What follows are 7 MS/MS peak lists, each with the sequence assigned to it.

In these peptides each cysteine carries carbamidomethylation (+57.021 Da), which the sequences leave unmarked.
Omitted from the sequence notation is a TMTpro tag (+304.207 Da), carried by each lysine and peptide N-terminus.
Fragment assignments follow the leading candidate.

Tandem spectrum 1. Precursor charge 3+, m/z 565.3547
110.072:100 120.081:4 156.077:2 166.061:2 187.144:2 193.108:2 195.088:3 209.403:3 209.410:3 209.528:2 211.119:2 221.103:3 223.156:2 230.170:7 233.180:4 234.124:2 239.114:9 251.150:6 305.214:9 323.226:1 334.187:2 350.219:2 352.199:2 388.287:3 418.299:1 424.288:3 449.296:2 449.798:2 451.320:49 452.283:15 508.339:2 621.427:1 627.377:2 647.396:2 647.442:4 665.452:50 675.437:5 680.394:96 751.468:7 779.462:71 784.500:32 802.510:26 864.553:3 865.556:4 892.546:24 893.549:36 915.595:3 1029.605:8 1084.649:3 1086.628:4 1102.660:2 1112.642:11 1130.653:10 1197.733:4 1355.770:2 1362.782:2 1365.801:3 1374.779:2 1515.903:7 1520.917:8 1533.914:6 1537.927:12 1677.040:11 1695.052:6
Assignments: y1+ +K (451.320), y3+ +TI (665.452), y4+ +H (802.510), y5+ +L (915.595), b1+ +F (452.283), b3+ +LD (680.394), b4+ +V (779.462), b5+ +L (892.546), b6+ +H (1029.605), b7+ +T (1130.653), y3-H2O+ (647.442), y4-H2O+ (784.500), y5-H2O++ (449.296), b7-H2O+ (1112.642), a1+ (424.288), a4+ (751.468), a5+ (864.553), a7+ (1102.660), internal HT-CO (211.119), internal HT-H2O (221.103), internal LH-CO (223.156), internal HT (239.114), internal LH (251.150), internal LHT-H2O (334.187), internal VLH (350.219), internal LHT (352.199), immonium H (110.072), immonium F (120.081), intact tag (305.214)
Peptide: FLDVLHTIK
Confidence in the match: 0.99
Modifications: only the fixed ones; Theoretical neutral mass: 1693.0424 Da; Error: -0.1 ppm; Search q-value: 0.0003

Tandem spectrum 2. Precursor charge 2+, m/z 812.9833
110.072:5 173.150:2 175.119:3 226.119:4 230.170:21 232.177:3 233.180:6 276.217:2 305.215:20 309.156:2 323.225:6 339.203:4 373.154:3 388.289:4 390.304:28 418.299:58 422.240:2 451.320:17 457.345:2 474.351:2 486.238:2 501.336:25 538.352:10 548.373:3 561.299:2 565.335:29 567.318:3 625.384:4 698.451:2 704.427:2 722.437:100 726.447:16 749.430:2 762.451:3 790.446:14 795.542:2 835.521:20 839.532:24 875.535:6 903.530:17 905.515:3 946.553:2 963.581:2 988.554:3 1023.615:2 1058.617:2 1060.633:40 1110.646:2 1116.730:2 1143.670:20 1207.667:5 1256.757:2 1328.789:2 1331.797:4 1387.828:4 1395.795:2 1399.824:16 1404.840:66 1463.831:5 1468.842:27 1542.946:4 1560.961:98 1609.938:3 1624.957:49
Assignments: y1+ +K (451.320), y2+ +S (538.352), y3+ +S (625.384), y4+ +P (722.437), y5+ +L (835.521), y6+ +Q (963.581), y7+ +P (1060.633), y8+ +M(ox) (1207.667), b1+ +I (418.299), b2+ +M(ox) (565.335), b4+ +PQ (790.446), b5+ +L (903.530), y4-H2O+ (704.427), y6-NH3+ (946.553), y8-CH4SO+ (1143.670), b2-CH4SO+ (501.336), b4-CH4SO+ (726.447), b5-CH4SO+ (839.532), b7-CH4SO+ (1023.615), b8-CH4SO+ (1110.646), a1+ (390.304), a4+ (762.451), a5+ (875.535), precursor+ (1624.957), internal PQ (226.119), internal PQL (339.203), internal M(ox)PQ (373.154), internal M(ox)PQL (486.238), intact tag (305.215)
Peptide: IM(ox)PQLPSSK
Confidence in the match: 0.99
Modifications: oxidation on M2; Theoretical neutral mass: 1623.9515 Da; Error: +0.3 ppm; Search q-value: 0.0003

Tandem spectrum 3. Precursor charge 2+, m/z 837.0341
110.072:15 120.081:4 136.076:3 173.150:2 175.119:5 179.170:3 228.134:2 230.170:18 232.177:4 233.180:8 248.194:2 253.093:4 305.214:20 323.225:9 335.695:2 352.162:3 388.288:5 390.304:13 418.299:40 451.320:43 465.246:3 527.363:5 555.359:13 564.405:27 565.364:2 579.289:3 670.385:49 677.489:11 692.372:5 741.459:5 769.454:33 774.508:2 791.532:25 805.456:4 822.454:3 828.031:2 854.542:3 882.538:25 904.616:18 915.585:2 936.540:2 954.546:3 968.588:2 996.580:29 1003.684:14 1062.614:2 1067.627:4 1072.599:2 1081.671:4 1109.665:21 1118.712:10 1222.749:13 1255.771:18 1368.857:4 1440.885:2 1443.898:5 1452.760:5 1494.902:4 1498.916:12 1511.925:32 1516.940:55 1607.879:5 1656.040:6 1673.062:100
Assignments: y1+ +K (451.320), y2+ +L (564.405), y3+ +I (677.489), y4+ +N (791.532), y5+ +I (904.616), y6+ +V (1003.684), y7+ +D (1118.712), y8+ +H (1255.771), b1+ +L (418.299), b2+ +H (555.359), b3+ +D (670.385), b4+ +V (769.454), b5+ +I (882.538), b6+ +N (996.580), b7+ +I (1109.665), b8+ +L (1222.749), y4-NH3+ (774.508), a1+ (390.304), a2+ (527.363), a4+ (741.459), a5+ (854.542), a6+ (968.588), a7+ (1081.671), precursor-H2O++ (828.031), precursor+ (1673.062), internal IN (228.134), internal HD (253.093), internal HDV (352.162), internal HDVI (465.246), immonium H (110.072), intact tag (305.214)
Peptide: LHDVINILK
Confidence in the match: 0.99
Modifications: only the fixed ones; Theoretical neutral mass: 1672.0533 Da; Error: +0.2 ppm; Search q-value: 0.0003

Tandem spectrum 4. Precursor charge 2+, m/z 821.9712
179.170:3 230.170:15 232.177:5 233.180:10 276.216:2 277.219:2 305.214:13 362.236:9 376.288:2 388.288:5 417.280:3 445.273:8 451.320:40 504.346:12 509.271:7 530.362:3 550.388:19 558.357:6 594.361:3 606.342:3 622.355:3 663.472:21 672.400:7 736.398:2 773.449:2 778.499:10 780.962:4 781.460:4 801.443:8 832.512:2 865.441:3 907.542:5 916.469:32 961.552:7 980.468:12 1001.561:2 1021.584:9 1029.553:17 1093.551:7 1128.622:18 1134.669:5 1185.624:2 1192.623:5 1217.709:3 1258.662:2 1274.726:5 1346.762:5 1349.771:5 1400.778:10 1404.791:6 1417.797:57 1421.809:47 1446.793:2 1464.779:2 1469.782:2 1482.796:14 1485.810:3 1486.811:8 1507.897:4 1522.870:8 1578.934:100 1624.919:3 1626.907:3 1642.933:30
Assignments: y1+ +K (451.320), y2+ +V (550.388), y3+ +I (663.472), y4+ +D (778.499), y5+ +E (907.542), y6+ +N (1021.584), y7+ +I (1134.669), b1+ +G (362.236), b2+ +M(ox) (509.271), b3+ +I (622.355), b4+ +N (736.398), b5+ +E (865.441), b6+ +D (980.468), b7+ +I (1093.551), b8+ +V (1192.623), y5-H2O++ (445.273), y8-CH4SO+ (1217.709), b3-CH4SO+ (558.357), b4-CH4SO+ (672.400), b5-CH4SO+ (801.443), b6-CH4SO+ (916.469), b7-CH4SO+ (1029.553), b8-CH4SO+ (1128.622), a3+ (594.361), precursor+ (1642.933), intact tag (305.214)
Peptide: GM(ox)INEDIVK
Confidence in the match: 0.99
Modifications: oxidation on M2; Theoretical neutral mass: 1641.9257 Da; Error: +1.3 ppm; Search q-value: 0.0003

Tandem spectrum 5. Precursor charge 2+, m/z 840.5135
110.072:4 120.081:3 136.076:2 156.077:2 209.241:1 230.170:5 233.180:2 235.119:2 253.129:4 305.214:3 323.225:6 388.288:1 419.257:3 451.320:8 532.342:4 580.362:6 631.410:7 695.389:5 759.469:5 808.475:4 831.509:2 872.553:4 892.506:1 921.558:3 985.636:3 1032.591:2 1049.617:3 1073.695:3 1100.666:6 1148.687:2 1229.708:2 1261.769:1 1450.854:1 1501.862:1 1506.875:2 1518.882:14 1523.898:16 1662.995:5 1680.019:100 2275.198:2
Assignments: y1+ +K (451.320), y2+ +E (580.362), y3+ +D (695.389), y4+ +L (808.475), y5+ +L (921.558), y6+ +Q (1049.617), y7+ +V (1148.687), y8+ +L (1261.769), b1+ +N (419.257), b2+ +L (532.342), b3+ +V (631.410), b4+ +Q (759.469), b5+ +L (872.553), b6+ +L (985.636), b7+ +D (1100.666), b8+ +E (1229.708), y6-NH3+ (1032.591), precursor-H2O++ (831.509), precursor+ (1680.019), intact tag (305.214)
Peptide: NLVQLLDEK
Confidence in the match: 0.99
Modifications: only the fixed ones; Theoretical neutral mass: 1679.0115 Da; Error: +0.6 ppm; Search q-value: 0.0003

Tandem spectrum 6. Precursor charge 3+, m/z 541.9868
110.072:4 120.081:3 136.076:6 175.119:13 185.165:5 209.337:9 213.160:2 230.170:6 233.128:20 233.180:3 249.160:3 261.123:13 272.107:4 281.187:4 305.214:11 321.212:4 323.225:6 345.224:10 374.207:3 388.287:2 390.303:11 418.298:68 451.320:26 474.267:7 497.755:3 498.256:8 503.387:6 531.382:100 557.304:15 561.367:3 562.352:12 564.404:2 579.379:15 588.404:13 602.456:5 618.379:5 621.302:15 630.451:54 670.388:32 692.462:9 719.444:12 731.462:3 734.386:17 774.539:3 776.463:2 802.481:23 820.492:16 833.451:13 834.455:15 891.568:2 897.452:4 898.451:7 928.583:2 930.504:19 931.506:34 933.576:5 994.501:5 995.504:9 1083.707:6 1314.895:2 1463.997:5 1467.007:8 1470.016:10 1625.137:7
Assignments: y1+ +R (175.119), y3+ +AV (345.224), y4+ +E (474.267), y5+ +M(ox) (621.302), y6+ +L (734.386), y7+ +Y (897.452), y8+ +P (994.501), y8++ (497.755), b1+ +L (418.298), b2+ +L (531.382), b3+ +V (630.451), y5-CH4SO+ (557.304), y6-CH4SO+ (670.388), y7-CH4SO+ (833.451), y8-CH4SO+ (930.504), a1+ (390.303), a2+ (503.387), a3+ (602.456), internal LV-CO (185.165), internal LV (213.160), internal PY-CO (233.128), internal PY (261.123), internal PYL (374.207), immonium Y (136.076), intact tag (305.214)
Peptide: LLVPYLM(ox)EAVR
Confidence in the match: 0.99
Modifications: oxidation on M7; Theoretical neutral mass: 1622.9390 Da; Error: -0.3 ppm; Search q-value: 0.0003

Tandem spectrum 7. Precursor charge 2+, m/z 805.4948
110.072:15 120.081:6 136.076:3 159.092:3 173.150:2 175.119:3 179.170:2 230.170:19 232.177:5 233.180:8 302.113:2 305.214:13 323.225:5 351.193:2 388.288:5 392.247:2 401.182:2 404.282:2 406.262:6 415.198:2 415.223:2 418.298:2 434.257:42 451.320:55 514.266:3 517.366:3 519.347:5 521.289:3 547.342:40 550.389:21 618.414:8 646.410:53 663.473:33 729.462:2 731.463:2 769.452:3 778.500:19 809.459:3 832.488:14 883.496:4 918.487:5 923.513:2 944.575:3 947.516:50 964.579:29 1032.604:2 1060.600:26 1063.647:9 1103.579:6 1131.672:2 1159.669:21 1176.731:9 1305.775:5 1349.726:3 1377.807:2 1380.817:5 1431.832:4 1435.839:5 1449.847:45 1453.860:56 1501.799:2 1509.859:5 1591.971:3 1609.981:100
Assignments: y1+ +K (451.320), y2+ +V (550.389), y3+ +L (663.473), y4+ +D (778.500), y5+ +W (964.579), y6+ +V (1063.647), y7+ +L (1176.731), b1+ +E (434.257), b2+ +L (547.342), b3+ +V (646.410), b4+ +W (832.488), b5+ +D (947.516), b6+ +L (1060.600), b7+ +V (1159.669), a1+ (406.262), a2+ (519.347), a3+ (618.414), a6+ (1032.604), a7+ (1131.672), precursor+ (1609.981), internal WD (302.113), internal VWD (401.182), internal WDL (415.198), internal LVWD (514.266), immonium W (159.092), intact tag (305.214)
Peptide: ELVWDLVK
Confidence in the match: 0.99
Modifications: only the fixed ones; Theoretical neutral mass: 1608.9736 Da; Error: +0.9 ppm; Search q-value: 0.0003

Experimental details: organism=Python bivittatus. Protease: trypsin. Mass spectrometer: Q Exactive HF-X. Fragments with a clear isotope pattern were recalculated as singly charged ions.